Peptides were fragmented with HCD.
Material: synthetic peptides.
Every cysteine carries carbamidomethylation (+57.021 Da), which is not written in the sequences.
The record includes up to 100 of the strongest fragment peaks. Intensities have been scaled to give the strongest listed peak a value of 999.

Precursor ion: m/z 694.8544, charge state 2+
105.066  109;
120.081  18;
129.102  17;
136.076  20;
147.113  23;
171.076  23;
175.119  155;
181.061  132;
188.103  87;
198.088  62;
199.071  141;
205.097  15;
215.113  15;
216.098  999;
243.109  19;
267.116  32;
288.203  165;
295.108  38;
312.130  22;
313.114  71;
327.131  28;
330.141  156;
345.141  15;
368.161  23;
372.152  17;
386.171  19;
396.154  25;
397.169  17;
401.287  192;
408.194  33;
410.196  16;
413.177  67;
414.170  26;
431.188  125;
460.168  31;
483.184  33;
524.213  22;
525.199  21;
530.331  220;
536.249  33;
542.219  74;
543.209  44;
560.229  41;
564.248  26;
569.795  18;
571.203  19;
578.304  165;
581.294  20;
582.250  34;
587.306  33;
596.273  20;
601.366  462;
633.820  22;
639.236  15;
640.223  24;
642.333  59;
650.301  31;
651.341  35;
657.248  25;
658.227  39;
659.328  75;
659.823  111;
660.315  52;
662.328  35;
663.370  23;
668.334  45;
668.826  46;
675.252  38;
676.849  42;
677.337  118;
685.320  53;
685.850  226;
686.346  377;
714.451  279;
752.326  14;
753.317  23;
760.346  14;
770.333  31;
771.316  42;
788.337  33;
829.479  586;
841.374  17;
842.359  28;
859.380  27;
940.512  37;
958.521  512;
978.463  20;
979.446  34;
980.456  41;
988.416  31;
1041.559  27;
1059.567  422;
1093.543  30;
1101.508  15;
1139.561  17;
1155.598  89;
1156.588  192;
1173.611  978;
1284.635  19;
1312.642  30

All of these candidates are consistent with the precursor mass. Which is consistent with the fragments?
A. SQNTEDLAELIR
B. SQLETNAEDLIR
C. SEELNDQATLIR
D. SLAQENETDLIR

Option: A; peptide: SQNTEDLAELIR. Matched b and y ions: 21 for A, 9 for B, 6 for C and 6 for D.

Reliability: 99%
Ions assigned:
216.098 b(2)
1173.611 y(10)
829.479 y(7)
958.521 y(8)
601.366 y(5)
1059.567 y(9)
686.346 parent-NH3²⁺
714.451 y(6)
685.850 parent-H2O²⁺
530.331 y(4)
401.287 y(3)
1156.588 y(10)-NH3
288.203 y(2)
578.304 y(10)-H2O²⁺
330.141 b(3)
175.119 y(1)
199.071 b(2)-NH3
431.188 b(4)
1155.598 y(10)-H2O
188.103 a(2)
542.219 b(5)-H2O
313.114 b(3)-NH3
413.177 b(4)-H2O
198.088 b(2)-H2O
642.333 y(11)-H2O²⁺
543.209 b(5)-NH3
771.316 b(7)-NH3
560.229 b(5)
658.227 b(6)-NH3
675.252 b(6)
940.512 y(8)-H2O
651.341 y(11)²⁺
587.306 y(10)²⁺
788.337 b(7)
770.333 b(7)-H2O
460.168 internal NTED
988.416 b(9)
842.359 b(8)-NH3
327.131 internal NTE-H2O
1041.559 y(9)-H2O
859.380 b(8)
657.248 b(6)-H2O
312.130 b(3)-H2O
243.109 internal QN
1284.635 y(11)-NH3
841.374 b(8)-H2O
345.141 internal NTE
1101.508 b(10)
215.113 internal QN-CO
760.346 a(7)